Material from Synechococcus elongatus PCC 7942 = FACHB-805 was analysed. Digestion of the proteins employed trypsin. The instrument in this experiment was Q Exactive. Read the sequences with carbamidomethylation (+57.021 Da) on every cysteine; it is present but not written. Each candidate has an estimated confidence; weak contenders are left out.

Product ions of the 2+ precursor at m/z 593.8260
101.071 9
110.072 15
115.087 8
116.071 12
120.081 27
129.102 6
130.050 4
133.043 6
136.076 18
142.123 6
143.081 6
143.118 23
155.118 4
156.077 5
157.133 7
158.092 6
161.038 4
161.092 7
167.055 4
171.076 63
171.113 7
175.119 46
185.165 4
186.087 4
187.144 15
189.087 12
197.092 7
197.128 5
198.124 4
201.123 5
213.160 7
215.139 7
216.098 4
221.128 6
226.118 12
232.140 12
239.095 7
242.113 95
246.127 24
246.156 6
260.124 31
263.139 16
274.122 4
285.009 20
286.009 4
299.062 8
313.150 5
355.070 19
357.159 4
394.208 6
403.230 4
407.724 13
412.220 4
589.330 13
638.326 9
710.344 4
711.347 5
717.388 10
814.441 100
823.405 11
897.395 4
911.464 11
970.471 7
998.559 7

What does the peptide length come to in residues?
Residues: 11.

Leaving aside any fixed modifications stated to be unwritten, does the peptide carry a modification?
The answer is no.

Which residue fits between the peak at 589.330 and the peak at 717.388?
Gap 128.058: glutamine (Q), residue mass 128.059.

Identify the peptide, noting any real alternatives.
{"STALPQSVIDR": "99%"}

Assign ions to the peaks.
m/z 175.12: y1
m/z 403.23: y3
m/z 589.33: y5
m/z 717.39: y6
m/z 814.44: y7
m/z 407.72: y7²⁺
m/z 998.56: y9
m/z 189.09: b2
m/z 260.12: b3
m/z 158.09: y1-NH3
m/z 171.08: b2-H2O
m/z 242.11: b3-H2O
m/z 161.09: a2
m/z 185.17: VI-CO internal
m/z 198.12: PQ-CO internal
m/z 213.16: VI internal
m/z 216.10: QS internal
m/z 226.12: PQ internal
m/z 313.15: PQS internal
m/z 412.22: PQSV internal
m/z 101.07: immonium Q

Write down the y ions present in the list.
y1, y3, y5, y6, y7 and y9.

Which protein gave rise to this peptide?
Heat shock protein DnaJ-like (Synpcc7942_2306, Q31KT3), residues 8 to 18.

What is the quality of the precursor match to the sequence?
The deviation from the calculated m/z of 593.8250 is +1.8 ppm.